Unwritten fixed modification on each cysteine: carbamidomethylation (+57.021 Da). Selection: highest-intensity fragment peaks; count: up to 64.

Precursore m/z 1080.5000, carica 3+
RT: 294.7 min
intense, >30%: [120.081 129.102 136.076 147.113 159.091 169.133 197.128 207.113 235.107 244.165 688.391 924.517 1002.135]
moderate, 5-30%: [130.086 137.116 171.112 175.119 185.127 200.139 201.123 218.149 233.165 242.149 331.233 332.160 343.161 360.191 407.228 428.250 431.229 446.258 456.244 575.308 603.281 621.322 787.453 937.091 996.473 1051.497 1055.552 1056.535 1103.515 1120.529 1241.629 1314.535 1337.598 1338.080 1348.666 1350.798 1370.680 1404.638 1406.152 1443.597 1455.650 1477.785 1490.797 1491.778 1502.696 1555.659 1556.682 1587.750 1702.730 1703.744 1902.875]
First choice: AYPVYQDYHTVWESEEWMHVLEDIAK with an M+1 precursor - 0.90
Elemental formula: C150H208N34O45S
Bond coverage: 16 of 25
Protein: COMM domain-containing protein 8 (COMMD8, Q9NX08)
Species: Homo sapiens
Order not fixed by the main ion series: A1-Y2, Y5-H9, T10-V11, W12-E15
Marked peaks:
129.102: y1-H2O
130.086: y1-NH3
136.076: imm Y
147.113: y1
159.091: imm W
169.133: internal-PV-CO
185.127: internal-IA
197.128: internal-PV
200.139: y2-H2O
201.123: y2-NH3
207.113: a2
218.149: y2
235.107: b2
331.233: y3
332.160: b3
360.191: internal-YPV
428.250: y4-H2O
431.229: b4
446.258: y4
575.308: y5
603.281: internal-PVYQD
621.322: y10^2
688.391: y6
787.453: y7
924.517: y8
1002.135: y24^3
1051.497: y17^2
1055.552: y9
1241.629: y10
1337.598: b11
1370.680: y11
1404.638: y22^2
1502.696: y24^2

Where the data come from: Taxon: Homo sapiens. Experimental condition: material: cells. The sample was digested using trypsin. Fragmentation = HCD.